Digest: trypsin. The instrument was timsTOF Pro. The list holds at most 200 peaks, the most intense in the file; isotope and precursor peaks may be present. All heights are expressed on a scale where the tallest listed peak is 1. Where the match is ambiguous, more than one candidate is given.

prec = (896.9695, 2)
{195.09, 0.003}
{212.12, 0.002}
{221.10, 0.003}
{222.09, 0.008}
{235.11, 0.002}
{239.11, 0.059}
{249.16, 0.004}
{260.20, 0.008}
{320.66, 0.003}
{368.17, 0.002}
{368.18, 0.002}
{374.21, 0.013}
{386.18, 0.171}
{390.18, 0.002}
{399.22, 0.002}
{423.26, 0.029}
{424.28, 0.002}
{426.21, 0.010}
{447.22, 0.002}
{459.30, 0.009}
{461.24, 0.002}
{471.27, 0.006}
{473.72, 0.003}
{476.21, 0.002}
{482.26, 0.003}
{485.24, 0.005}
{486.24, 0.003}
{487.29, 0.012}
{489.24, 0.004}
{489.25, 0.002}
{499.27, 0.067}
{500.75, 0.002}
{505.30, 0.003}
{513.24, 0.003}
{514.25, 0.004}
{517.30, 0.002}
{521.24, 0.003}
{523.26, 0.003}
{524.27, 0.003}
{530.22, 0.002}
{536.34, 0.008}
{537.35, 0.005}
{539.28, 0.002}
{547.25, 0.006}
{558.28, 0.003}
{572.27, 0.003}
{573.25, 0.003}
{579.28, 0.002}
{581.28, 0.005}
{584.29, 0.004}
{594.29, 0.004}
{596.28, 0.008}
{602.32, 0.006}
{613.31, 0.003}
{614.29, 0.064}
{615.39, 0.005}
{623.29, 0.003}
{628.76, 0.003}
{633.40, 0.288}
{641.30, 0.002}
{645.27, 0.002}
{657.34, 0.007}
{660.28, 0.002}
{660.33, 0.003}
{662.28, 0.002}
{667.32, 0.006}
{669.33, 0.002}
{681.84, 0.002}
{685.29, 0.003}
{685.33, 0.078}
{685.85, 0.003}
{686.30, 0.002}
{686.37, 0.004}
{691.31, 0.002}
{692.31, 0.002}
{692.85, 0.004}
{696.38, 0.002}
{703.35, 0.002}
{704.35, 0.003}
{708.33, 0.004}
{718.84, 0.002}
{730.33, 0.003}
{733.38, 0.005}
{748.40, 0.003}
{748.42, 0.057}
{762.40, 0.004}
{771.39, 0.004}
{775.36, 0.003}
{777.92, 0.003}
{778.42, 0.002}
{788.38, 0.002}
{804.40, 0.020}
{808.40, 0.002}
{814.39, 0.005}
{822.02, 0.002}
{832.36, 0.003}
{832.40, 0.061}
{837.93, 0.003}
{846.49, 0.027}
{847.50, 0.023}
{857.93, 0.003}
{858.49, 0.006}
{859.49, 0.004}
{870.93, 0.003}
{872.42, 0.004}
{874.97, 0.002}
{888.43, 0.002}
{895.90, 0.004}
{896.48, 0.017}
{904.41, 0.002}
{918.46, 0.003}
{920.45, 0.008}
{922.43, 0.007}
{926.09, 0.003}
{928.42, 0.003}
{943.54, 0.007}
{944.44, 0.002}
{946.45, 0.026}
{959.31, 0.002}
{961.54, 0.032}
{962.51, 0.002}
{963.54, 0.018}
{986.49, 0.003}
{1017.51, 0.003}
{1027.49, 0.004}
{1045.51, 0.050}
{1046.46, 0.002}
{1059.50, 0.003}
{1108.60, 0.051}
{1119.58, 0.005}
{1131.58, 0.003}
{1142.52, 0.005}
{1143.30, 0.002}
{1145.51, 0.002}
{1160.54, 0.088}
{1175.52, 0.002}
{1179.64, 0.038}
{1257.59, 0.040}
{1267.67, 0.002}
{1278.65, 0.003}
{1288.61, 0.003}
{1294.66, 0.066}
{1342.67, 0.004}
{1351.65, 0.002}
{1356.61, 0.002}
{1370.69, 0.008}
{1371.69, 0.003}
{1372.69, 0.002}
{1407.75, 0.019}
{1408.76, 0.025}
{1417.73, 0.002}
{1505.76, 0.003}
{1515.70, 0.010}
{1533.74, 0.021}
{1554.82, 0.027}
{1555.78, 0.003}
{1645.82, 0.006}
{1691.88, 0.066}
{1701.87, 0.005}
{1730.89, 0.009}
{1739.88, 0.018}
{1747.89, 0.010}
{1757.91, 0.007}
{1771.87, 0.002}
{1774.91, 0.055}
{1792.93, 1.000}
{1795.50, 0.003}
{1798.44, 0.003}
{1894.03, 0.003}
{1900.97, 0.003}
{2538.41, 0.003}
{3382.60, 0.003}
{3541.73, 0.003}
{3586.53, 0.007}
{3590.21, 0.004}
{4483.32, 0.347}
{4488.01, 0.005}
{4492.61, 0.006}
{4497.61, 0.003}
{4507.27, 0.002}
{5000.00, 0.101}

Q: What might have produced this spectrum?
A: THFIDAFNVDPLYLK (firm, 99%)

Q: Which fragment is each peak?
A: 260.20 (y(2)), 423.26 (y(3)), 536.34 (y(4)), 633.40 (y(5)), 748.42 (y(6)), 961.54 (y(8)), 1108.60 (y(9)), 1179.64 (y(10)), 1294.66 (y(11)), 1407.75 (y(12)), 1554.82 (y(13)), 777.92 (y(13)(2+)), 1691.88 (y(14)), 239.11 (b(2)), 386.18 (b(3)), 499.27 (b(4)), 614.29 (b(5)), 685.33 (b(6)), 832.40 (b(7)), 946.45 (b(8)), 473.72 (b(8)(2+)), 1045.51 (b(9)), 523.26 (b(9)(2+)), 1160.54 (b(10)), 1257.59 (b(11)), 1370.69 (b(12)), 1533.74 (b(13)), 837.93 (y(14)-17(2+)), 221.10 (b(2)-18), 368.17 (b(3)-18), 596.28 (b(5)-18), 667.32 (b(6)-18), 814.39 (b(7)-18), 928.42 (b(8)-18), 1027.49 (b(9)-18), 1142.52 (b(10)-18), 471.27 (a(4)), 657.34 (a(6)), 804.40 (a(7)), 1017.51 (a(9)), 1792.93 (p), 374.21 (int. PLY), 447.22 (int. FIDA), 487.29 (int. PLYL), 489.24 (int. DPLY), 513.24 (int. HFID), 537.35 (y(4) isotope), 778.42 (y(13)(2+) isotope), 1371.69 (b(12) isotope), 1372.69 (b(12) 2nd isotope), 1408.76 (y(12) isotope)